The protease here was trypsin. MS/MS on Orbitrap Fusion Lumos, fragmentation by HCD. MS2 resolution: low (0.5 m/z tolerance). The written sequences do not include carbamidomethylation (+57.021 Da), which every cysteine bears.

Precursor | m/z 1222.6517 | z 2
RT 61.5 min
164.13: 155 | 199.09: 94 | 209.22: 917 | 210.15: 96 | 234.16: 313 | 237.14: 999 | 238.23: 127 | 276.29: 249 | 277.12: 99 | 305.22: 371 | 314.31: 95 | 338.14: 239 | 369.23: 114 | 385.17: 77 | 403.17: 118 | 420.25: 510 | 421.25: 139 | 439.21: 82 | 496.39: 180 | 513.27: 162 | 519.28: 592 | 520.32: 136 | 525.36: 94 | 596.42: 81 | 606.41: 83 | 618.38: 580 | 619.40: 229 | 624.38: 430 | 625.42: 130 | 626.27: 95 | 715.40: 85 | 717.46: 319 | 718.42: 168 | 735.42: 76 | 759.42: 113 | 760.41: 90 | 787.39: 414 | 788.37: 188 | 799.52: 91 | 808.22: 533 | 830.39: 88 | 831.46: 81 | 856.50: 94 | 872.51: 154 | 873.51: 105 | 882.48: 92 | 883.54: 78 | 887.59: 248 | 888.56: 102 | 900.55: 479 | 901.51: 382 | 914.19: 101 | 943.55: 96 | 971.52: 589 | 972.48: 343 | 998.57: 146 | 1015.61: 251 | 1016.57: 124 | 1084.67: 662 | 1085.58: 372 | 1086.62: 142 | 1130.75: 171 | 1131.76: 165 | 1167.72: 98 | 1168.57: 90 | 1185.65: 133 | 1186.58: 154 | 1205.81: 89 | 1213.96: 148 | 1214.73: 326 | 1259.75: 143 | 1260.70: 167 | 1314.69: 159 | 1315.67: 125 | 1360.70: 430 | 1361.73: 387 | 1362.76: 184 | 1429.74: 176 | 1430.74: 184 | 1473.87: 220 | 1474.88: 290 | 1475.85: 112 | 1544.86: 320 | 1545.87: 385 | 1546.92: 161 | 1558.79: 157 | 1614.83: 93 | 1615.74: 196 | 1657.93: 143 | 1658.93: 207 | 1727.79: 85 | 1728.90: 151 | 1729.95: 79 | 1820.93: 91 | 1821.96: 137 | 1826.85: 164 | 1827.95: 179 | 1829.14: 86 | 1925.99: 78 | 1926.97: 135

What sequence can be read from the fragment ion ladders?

The precursor at m/z 1222.6517 with charge 2+ has a neutral mass of 2443.289 Da.

y series read C-terminus first; origin at water plus a proton (19.018):
y2 234.16: +215.14 = a gap that fits K/Q + S, or N + T (order open)
y3 305.22: +71.06 = A
y4 420.25: +115.03 = D
y5 519.28: +99.03 = V
y6 618.38: +99.10 = V
y7 717.46: +99.08 = V
y8 830.39: +112.93 = L/I
y9 887.59: +57.20 = G
y10 1015.61: +128.02 = K/Q
y11 1130.75: +115.14 = D
y12 1259.75: +129.00 = E
y13 1360.70: +100.95 = T
y14 1473.87: +113.17 = L/I
y15 1544.86: +70.99 = A
y16 1657.93: +113.07 = L/I
y17 1820.93: +163.00 = Y
MH+ exceeds the last y ion by 623.37, corresponding to a stretch that the mass alone does not identify

From a start of one proton (1.007), the b ions read from the N-terminal end:
b2 237.14: +236.13 = a gap that fits H + V (order open)
b3 338.14: +101.00 = T
b4 439.21: +101.07 = T
b5 496.39: +57.18 = G
b6 624.38: +127.99 = K/Q
b7 787.39: +163.01 = Y
b8 900.55: +113.16 = L/I
b9 971.52: +70.97 = A
b10 1084.67: +113.15 = L/I
b11 1185.65: +100.98 = T
b12 1314.69: +129.04 = E
b13 1429.74: +115.05 = D
b15 1614.83: +185.09 = a gap that fits A + N, or G + K/Q (order open)
b16 1727.79: +112.96 = L/I
b17 1826.85: +99.06 = V
b18 1925.99: +99.14 = V

Result: <236.13>TTG(K/Q)YLALTED(K/Q)GLVVVDA<215.14>, incomplete where a mass is shown. Leu and Ile weigh the same, so both are written L.

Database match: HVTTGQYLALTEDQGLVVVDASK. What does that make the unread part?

HV weighs 236.127, for the gap of 236.13.
SK weighs 215.127, for the gap of 215.14.
Its calculated mass is 2443.259 Da, and the precursor gives 2443.289.

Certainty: highly likely
Peak annotations:
209.22: a2
234.16: y2
237.14: b2
305.22: y3
338.14: b3
403.17: y4-NH3
420.25: y4
439.21: b4
496.39: b5
519.28: y5
520.32: y5 iso1
596.42: a6
606.41: b6-H2O
618.38: y6
619.40: y6 iso1
624.38: b6
625.42: b6 iso1
715.40: b13++
717.46: y7
718.42: y7 iso1
759.42: a7
787.39: b7
788.37: b7 iso1
808.22: b15++
830.39: y8
872.51: a8
882.48: b8-H2O
887.59: y9
888.56: y9 iso1
900.55: b8
914.19: b17++
943.55: a9
971.52: b9
972.48: b9 iso1
998.57: y10-NH3
1015.61: y10
1016.57: y10 iso1
1084.67: b10
1085.58: b10 iso1
1130.75: y11
1167.72: b11-H2O
1168.57: b11-H2O iso1
1185.65: b11
1213.96: p-H2O++
1259.75: y12
1314.69: b12
1315.67: b12 iso1
1360.70: y13
1361.73: y13 iso1
1429.74: b13
1430.74: b13 iso1
1473.87: y14
1544.86: y15
1545.87: y15 iso1
1614.83: b15
1657.93: y16
1727.79: b16
1820.93: y17
1826.85: b17
1827.95: b17 iso1
1925.99: b18